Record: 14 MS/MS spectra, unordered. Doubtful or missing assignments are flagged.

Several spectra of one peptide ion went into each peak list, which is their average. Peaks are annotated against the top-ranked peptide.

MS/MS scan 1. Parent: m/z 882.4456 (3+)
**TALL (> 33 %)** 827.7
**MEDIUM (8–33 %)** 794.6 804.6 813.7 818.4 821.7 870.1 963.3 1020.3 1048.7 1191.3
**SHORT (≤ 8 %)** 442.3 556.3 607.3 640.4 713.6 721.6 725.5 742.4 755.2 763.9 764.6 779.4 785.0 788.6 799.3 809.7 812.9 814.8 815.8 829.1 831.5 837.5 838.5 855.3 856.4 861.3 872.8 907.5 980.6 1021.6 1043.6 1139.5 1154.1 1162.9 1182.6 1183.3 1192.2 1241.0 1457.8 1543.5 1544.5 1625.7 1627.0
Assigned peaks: b20^3 at 827.7, b12-H2O^2 at 804.6, b13^2 at 870.1, b15^2 or y9 at 1020.3, b19^2 at 1191.3, b14^2 at 963.3, b12^2 at 813.7, b16^2 at 1048.7, b18^2 at 1162.9, b20^2 at 1241.0, b11^2 at 763.9, y8 at 907.5, y6 at 607.3
Best match: [+304.2054]-TFNEALDTTQTVIWNGPMGVF
Estimated probability: 90%
Not ruled out: -

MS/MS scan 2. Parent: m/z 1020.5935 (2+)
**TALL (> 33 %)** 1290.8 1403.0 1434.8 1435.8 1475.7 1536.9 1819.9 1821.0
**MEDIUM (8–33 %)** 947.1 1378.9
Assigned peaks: b11 at 1290.8, y12 at 1434.8, y12 iso1 at 1435.8
Best match: [+304.2054]-ISTGGGASLELLEGK[+304.2054]
Estimated probability: 60%
Not ruled out: something else [40%]

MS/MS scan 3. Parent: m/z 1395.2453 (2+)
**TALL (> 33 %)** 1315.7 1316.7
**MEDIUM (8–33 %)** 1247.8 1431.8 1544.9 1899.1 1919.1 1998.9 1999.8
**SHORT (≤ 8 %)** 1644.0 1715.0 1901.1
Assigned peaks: y13 at 1315.7, y13 iso1 at 1316.7, y19 at 1899.1, b17-NH3 at 1901.1
Best match: [+304.2054]-AEATDVANAVLDGSDAILLGAETLR
Estimated probability: 60%
Not ruled out: something else [40%]

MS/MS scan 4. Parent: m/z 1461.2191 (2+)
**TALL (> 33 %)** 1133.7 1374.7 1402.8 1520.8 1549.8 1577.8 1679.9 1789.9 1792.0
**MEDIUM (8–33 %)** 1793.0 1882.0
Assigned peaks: y12 at 1679.9, b11 at 1520.8, b14 at 1789.9, b12 at 1577.8, y13 at 1793.0
Best match: [+304.2054]-FGGDTPYSIMFGPDIC[+57.0215]GYSTK[+304.2054]
Estimated probability: 90%
Not ruled out: -

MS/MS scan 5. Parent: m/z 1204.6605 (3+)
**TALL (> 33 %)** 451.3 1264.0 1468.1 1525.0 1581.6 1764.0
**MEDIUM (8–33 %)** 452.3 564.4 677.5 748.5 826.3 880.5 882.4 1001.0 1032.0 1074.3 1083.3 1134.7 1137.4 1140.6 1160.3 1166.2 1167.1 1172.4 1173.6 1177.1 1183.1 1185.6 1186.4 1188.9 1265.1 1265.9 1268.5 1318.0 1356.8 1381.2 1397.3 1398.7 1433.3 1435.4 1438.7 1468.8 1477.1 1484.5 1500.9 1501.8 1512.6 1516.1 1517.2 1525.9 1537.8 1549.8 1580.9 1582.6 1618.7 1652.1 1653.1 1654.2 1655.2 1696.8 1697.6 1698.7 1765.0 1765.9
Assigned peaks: b28^2 at 1581.6, b13 at 1764.0, b27^2 at 1525.0, y1 at 451.3, y9 at 1264.0, b26^2 at 1468.1, b20-H2O^2 at 1166.2, y2 at 564.4, y3 at 677.5, y9 iso1 at 1265.1, b24^2 at 1397.3, b10 at 1438.7, b8 at 1268.5, y4 at 748.5, b16^2 at 1032.0, y28^2 at 1580.9, b11 at 1537.8, y8 at 1134.7, b13 iso1 at 1765.0, y13 at 1549.8
Best match: [+304.2054]-FFVDPQTEGIVLIGEIGGTAEEDAAALIK[+304.2054]
Estimated probability: 90%
Not ruled out: -

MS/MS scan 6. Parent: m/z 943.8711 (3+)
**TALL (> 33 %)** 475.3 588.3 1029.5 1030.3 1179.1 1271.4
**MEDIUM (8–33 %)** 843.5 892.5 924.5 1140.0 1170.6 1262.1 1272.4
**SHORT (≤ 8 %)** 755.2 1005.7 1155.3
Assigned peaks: b24^2 at 1271.4, y4 at 475.3, b19^2 at 1029.5, y5 at 588.3, b24-H2O^2 at 1262.1, y8 at 843.5, b8 at 1005.7
Best match: [+304.2054]-VLSGESGAIADSLILNAAAALLVSNR
Estimated probability: 60%
Not ruled out: something else [40%]

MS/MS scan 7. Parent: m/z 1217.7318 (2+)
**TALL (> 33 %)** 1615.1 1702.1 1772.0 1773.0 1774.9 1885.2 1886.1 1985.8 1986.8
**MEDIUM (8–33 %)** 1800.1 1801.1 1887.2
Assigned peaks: b14 at 1772.0, b14 iso1 at 1773.0, b15 at 1885.2, b15 iso1 at 1886.1, y14 at 1800.1, y14 iso1 at 1801.1
Best match: [+304.2054]-GC[+57.0215]IVSPDLSVLNLVIVK[+304.2054]
Estimated probability: 60%
Not ruled out: something else [40%]

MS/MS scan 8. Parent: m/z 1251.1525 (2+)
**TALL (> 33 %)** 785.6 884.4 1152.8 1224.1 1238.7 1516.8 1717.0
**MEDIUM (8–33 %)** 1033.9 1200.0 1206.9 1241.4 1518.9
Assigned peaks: b4 at 785.6, y13 at 1516.8, y15 at 1717.0, b5 at 884.4, b16^2 at 1033.9
Best match: [+304.2054]-GFFEVTHDITQLTSADFLR
Estimated probability: 60%
Not ruled out: something else [40%]

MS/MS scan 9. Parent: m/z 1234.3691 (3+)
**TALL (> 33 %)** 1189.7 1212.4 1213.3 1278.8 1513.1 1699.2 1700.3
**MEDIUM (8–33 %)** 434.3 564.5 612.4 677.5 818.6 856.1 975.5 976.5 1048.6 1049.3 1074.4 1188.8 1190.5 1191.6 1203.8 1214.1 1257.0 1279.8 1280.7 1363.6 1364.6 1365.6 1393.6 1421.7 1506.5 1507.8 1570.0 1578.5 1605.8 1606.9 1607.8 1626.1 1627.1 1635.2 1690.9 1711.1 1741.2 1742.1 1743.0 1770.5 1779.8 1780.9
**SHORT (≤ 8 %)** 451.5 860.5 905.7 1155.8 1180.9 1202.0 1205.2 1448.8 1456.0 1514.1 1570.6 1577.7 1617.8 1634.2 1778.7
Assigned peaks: b19^2 at 1212.4, b9 at 1189.7, y8 at 1278.8, b24^2 at 1513.1, b7 at 975.5, y8 iso1 at 1279.8, b9 iso1 at 1190.5, b13 iso1 at 1606.9, b13 at 1605.8, b26^2 at 1626.1, y20^2 at 1363.6, b7 iso1 at 976.5, b11 at 1393.6, y21^2 at 1421.7, y18^2 at 1257.0, b8 at 1074.4, y3 at 677.5, y9 at 1711.1, y9^2 at 856.1, b1 or y1-NH3 at 434.3, y14^2 at 1048.6, y2 at 564.5, y25^2 at 1577.7, y1 at 451.5, y5 at 905.7
Best match: [+304.2054]-ELGGQADVDGFLVGGASLK[+304.2054]PEFIDIIK[+304.2054]
Estimated probability: 99%
Not ruled out: -

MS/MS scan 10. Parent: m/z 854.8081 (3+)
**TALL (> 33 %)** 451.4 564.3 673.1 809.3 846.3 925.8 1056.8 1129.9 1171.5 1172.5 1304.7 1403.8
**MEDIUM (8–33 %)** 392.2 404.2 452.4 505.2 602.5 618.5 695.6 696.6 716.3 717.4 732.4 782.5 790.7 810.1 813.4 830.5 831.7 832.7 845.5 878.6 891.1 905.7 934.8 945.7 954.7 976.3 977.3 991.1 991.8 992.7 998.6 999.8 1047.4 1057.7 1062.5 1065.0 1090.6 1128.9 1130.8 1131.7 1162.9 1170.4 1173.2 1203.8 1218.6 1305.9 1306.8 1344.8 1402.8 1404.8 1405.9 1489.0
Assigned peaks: y1 at 451.4, b10^2 at 673.1, b17^2 at 1056.8, b13^2 at 809.3, b15-H2O^2 at 925.8, y2 at 564.3, b16-H2O^2 at 991.1, y5 at 945.7, y4 at 782.5, b7 at 954.7, b10 at 1344.8, b3 at 602.5, y3 at 695.6, b14^2 at 891.1, b15^2 at 934.8, y1 iso1 at 452.4, b12 at 1489.0, y8 at 1218.6, b1 at 392.2
Best match: [+304.2054]-SPLPIAAYQVSGEYSMIK[+304.2054]
Estimated probability: 99%
Not ruled out: -

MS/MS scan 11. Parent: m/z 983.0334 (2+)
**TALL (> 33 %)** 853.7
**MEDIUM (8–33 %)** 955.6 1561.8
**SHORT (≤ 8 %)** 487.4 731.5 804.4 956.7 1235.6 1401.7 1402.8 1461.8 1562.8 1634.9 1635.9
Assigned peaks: a7 at 955.6, y17 at 1561.8, y17 iso1 at 1562.8, y14 at 1235.6, b2-H2O at 487.4, b14 at 1634.9, b14 iso1 at 1635.9
Best match: [+304.2054]-VTPQPGVPPEEAGAAVAA
Estimated probability: 60%
Not ruled out: something else [40%]

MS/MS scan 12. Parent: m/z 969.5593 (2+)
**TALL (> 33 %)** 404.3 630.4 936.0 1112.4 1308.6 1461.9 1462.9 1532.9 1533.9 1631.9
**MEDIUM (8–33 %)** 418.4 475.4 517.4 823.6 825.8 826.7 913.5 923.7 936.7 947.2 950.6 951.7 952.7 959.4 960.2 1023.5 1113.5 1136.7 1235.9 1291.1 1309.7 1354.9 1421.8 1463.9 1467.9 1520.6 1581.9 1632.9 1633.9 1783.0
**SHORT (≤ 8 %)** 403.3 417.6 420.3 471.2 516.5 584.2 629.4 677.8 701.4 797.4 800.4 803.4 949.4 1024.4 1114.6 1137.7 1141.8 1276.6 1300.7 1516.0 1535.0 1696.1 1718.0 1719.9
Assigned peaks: y13 at 1308.6, b3 at 630.4, y11 at 1112.4, b2 at 517.4, y15 at 1520.6, y14 at 1421.8, b5 at 826.7, b1 at 418.4, y13 iso1 at 1309.7, b11 at 1467.9, y11 iso1 at 1113.5, b10 at 1354.9, b6 at 923.7, b12 at 1581.9, b15 at 1783.0, y5 at 471.2, y6 at 584.2, b8 at 1141.8, b14 at 1696.1, y8 at 797.4
Best match: [+304.2054]-IVLPVPAFNVINGGSH
Estimated probability: 99%
Not ruled out: -

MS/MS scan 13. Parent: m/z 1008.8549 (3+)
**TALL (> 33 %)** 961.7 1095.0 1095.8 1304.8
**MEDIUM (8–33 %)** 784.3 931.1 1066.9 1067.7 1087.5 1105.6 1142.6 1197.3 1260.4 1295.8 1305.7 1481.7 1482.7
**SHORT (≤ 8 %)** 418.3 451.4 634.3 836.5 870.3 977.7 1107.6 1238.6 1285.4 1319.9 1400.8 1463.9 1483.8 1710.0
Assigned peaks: y20^2 at 1095.0, y19^2 at 1066.9, b8 at 1105.6, y13 at 1481.7, y10 at 1142.6, b8-H2O at 1087.5, y13 iso1 at 1482.7, y23^2 at 1260.4, y13-H2O at 1463.9, b5 at 836.5, y15 at 1710.0, b3 at 634.3, y11-NH3 at 1238.6, b1 at 418.3
Best match: [+304.2054]-ISQ[+0.9840]DSGLVPIVEPEIMLDGEHGIDR
Estimated probability: 90%
Not ruled out: -

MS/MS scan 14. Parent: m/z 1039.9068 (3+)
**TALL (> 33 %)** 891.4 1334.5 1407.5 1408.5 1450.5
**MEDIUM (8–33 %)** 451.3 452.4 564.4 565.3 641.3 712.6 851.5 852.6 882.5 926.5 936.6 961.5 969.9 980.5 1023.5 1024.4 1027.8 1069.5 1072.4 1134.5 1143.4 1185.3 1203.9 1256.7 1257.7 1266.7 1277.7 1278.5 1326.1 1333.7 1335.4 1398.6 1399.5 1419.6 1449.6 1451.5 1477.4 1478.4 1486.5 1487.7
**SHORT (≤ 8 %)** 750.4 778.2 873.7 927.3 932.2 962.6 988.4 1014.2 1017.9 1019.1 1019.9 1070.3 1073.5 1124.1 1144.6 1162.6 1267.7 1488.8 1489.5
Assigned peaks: b18^2 at 1334.5, b14^2 at 1134.5, y18^2 at 1333.7, b17^2 or y17^2 at 1277.7, b10^2 at 926.5, b8 at 1256.7, y6 at 980.5, y5 at 851.5, b1 at 452.4, y1 at 451.3, y2 at 564.4, y13^2 at 1023.5, b6 at 1072.4, b3 at 712.6, b11^2 at 969.9, b8 iso1 at 1257.7, y9 at 1266.7, y16^2 at 1203.9, b9 at 1419.6, b13^2 at 1069.5, y4 at 750.4, y9 iso1 at 1267.7, y8-NH3 at 1162.6, b6 iso1 at 1073.5
Best match: [+304.2054]-FLFC[+57.0215]AEAIYK[+304.2054]SQAETGEIK[+304.2054]
Estimated probability: 99%
Not ruled out: -

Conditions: Sample: Arabidopsis thaliana. The method of fragmentation was CID. Low-resolution MS/MS; allow 0.5 m/z on fragment masses.